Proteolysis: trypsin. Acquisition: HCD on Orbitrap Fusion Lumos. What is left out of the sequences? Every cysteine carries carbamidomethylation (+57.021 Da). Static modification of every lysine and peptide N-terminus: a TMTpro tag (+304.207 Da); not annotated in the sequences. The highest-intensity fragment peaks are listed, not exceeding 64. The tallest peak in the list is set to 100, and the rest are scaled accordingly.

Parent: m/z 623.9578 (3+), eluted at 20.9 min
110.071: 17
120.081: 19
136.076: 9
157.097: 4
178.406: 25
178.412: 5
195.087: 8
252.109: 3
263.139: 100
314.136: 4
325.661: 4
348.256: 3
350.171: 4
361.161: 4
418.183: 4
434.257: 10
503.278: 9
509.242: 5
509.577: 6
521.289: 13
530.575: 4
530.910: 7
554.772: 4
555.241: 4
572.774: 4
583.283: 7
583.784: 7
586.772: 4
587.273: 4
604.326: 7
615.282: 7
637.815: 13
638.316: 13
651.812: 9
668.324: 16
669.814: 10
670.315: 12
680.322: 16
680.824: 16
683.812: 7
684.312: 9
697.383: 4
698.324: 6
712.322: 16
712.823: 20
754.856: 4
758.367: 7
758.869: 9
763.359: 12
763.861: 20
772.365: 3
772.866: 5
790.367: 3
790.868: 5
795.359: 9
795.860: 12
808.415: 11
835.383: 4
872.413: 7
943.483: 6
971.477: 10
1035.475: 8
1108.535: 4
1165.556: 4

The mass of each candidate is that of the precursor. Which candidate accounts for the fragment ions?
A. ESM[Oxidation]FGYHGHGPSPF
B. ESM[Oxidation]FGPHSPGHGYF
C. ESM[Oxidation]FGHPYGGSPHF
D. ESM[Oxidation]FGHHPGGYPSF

Answer: A (ESM[Oxidation]FGYHGHGPSPF).

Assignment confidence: confident, 99%
Fragment annotation: 110.07: immonium H, 120.08: immonium F, 136.08: immonium Y, 195.09: internal HG, 252.11: internal GHG, 263.14: y2, 350.17: y3, 434.26: b1, 503.28: b2-H2O, 521.29: b2, 586.77: b7++, 587.27: b7++ 13C, 604.33: b3-CH4SO, 615.28: b8++, 668.32: b3, 683.81: b9++, 684.31: b9++ 13C, 698.32: y7, 712.32: b10++, 712.82: b10++ 13C, 795.36: b12-H2O++, 795.86: b12-H2O++ 13C, 808.42: b5-CH4SO, 835.38: y8, 872.41: b5, 971.48: b6-CH4SO, 1035.48: b6, 1108.54: b7-CH4SO, 1165.56: b8-CH4SO